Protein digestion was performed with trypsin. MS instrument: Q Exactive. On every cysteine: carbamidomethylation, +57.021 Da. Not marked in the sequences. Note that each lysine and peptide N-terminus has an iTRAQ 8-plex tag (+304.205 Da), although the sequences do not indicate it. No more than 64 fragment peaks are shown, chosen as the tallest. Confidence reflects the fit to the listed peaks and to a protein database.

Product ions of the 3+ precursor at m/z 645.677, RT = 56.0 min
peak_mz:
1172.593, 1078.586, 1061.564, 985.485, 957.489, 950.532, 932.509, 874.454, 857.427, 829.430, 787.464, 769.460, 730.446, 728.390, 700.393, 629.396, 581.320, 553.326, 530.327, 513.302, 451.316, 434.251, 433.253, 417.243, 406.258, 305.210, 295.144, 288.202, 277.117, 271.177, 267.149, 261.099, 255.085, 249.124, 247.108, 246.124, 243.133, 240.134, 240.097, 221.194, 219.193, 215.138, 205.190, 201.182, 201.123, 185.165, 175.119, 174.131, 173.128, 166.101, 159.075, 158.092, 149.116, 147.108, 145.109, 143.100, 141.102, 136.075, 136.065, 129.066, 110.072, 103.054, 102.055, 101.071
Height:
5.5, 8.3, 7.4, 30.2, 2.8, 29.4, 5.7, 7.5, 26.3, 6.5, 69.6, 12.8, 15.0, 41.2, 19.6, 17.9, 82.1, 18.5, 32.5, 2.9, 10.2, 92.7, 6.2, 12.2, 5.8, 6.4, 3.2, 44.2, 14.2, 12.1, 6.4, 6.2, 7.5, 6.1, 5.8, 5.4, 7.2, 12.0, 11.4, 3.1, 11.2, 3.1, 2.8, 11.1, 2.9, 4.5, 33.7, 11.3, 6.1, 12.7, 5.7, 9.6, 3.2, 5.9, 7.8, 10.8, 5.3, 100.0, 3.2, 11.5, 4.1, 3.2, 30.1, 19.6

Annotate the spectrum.
136.08 Y immonium; 434.25 b1; 581.32 b2; 787.46 y7; 288.20 y2; 728.39 b3; 175.12 y1; 530.33 y4; 985.49 b5; 102.06 E immonium; 950.53 y8; 857.43 b4; 101.07 Q immonium; 700.39 a3; 553.33 a2; 629.40 y5; 730.45 y6; 277.12 internal-FE; 769.46 y7-H2O; 417.24 y3; 271.18 y2-NH3; 158.09 y1-NH3; 1078.59 y9; 1061.56 y9-NH3; 243.13 internal-LE; 305.21 cleaved tag; 267.15 internal-FF-CO; 249.12 internal-FE-CO; 173.13 internal-TV-CO; 406.26 a1; 932.51 y8-H2O; 159.08 internal-GT; 295.14 internal-FF; 215.14 internal-LE-CO; 201.12 internal-TV; 513.30 y4-NH3; 957.49 a5

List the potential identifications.
EFFEQYGTVLELR
Reliability: 0.99

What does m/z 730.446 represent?
It is y6 at m/z 730.446: the last 6 residues (TVLELR), charge 1+.

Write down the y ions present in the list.
y1, y2, y3, y4, y5, y6, y7, y8 and y9.

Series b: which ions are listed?
b1, b2, b3, b4 and b5.